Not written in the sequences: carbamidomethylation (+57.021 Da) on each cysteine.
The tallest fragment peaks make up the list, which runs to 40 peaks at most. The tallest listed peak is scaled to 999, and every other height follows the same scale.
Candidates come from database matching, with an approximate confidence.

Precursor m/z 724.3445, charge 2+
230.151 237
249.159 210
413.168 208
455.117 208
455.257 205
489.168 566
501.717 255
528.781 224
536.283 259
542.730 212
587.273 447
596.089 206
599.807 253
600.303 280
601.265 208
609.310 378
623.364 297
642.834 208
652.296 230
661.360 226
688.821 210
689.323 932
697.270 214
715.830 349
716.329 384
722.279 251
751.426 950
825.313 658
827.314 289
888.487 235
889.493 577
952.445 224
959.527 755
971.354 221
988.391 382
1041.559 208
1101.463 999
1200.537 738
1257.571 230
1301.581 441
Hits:
#1 ACEQAHQYLVTK - 99%
Formula: C62H98N18O20S
Monoisotopic mass: 1446.6925 Da
Precursor mass error: -12.5 ppm
Cleavage: one end was not made by the enzyme
Order not fixed by the main ion series: C2-Q4
Labelled peaks:
y2-H2O	230.151
b7++	413.168
b4	489.168
b9-NH3++	542.730
y10-H2O++	599.807
y10-NH3++	600.303
y5	623.364
y11++	688.821
b6	697.270
parent-NH3++	715.830
parent-NH3++ isotope	716.329
y6	751.426
b7	825.313
y7	888.487
y8	959.527
b8-NH3	971.354
b8	988.391
b9	1101.463
b10	1200.537
b11	1301.581

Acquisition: Recorded for this sample: organism: Macaca fascicularis; material: sperm. Digestion: trypsin. MS used: timsTOF Pro.